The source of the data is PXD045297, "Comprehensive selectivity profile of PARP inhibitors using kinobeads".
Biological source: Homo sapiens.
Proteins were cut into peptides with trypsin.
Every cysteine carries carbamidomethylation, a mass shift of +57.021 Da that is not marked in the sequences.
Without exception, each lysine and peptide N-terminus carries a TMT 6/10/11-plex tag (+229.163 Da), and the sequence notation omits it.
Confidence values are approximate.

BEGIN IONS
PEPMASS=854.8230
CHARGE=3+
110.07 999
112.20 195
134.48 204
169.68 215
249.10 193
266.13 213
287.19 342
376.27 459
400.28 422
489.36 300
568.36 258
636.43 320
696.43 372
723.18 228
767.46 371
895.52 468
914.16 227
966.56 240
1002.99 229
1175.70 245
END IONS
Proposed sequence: GLPAQAQATPQHQQQLFLK (0.99)
Mods: only the fixed ones | Elemental formula: C110[13C]8H190N30[15N]2O31 | Calculated monoisotopic mass: 2561.4484 Da | Error: -0.5 ppm | Share of listed intensity explained: 70% | Protein match: AP2-associated protein kinase 1 (AAK1, Q2M2I8) | Species: Homo sapiens | Neutral mass: 2561.447 Da | Termini: one end was not made by the enzyme | Order not shown by the fragments: P3-A4, T9-L16
Ions assigned: 376.27: y1+, 489.36: y2+, 636.43: y3+, 287.19: b1+, 400.28: b2+, 568.36: b4+, 696.43: b5+, 767.46: b6+, 895.52: b7+, 966.56: b8+, 110.07: imm(H)